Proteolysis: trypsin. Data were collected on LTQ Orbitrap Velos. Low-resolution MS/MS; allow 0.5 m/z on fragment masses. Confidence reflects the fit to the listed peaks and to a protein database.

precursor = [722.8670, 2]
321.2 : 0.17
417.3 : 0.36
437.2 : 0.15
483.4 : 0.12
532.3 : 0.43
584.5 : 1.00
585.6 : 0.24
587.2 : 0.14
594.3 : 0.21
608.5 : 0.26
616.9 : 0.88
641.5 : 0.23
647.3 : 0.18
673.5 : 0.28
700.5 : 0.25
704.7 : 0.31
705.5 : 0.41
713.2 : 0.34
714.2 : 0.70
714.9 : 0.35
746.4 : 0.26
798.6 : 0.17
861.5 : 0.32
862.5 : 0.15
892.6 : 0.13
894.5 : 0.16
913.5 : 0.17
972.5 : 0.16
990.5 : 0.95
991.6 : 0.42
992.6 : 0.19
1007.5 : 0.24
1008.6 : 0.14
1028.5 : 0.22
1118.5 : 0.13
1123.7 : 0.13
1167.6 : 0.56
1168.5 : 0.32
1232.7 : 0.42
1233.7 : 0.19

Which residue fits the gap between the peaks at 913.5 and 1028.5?
A residue mass of 115.0, that of aspartate (D), matches the observed gap of 115.0.

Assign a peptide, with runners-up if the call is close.
VINKEDVDDIER (confidence 0.99)

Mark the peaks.
y3 +IER = 417.3, y4 +D = 532.3, y5 +D = 647.3, y6 +V = 746.4, y7 +D = 861.5, y8 +E = 990.5, y9 +K = 1118.5, y10 +N = 1232.7, y10(2+) = 616.9, y11(2+) +I = 673.5, b5 = 584.5, b7 +DV = 798.6, b8 +D = 913.5, b9 +D = 1028.5, y8-H2O = 972.5, b4-H2O = 437.2, b10-H2O = 1123.7, parent-H2O(2+) = 714.2, b5+i = 585.6, y7+i = 862.5, y8+i = 991.6, y10+i = 1233.7

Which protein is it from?
Uncharacterized protein (D5086_012090, A0ACC4C1Q6), residues 247 to 258.

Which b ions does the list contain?
b5, b7, b8 and b9.

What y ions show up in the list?
y3, y4, y5, y6, y7, y8, y9, y10 and y11.

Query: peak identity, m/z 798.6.
m/z 798.6 is b7: the first 7 residues (VINKEDV), charge 1+.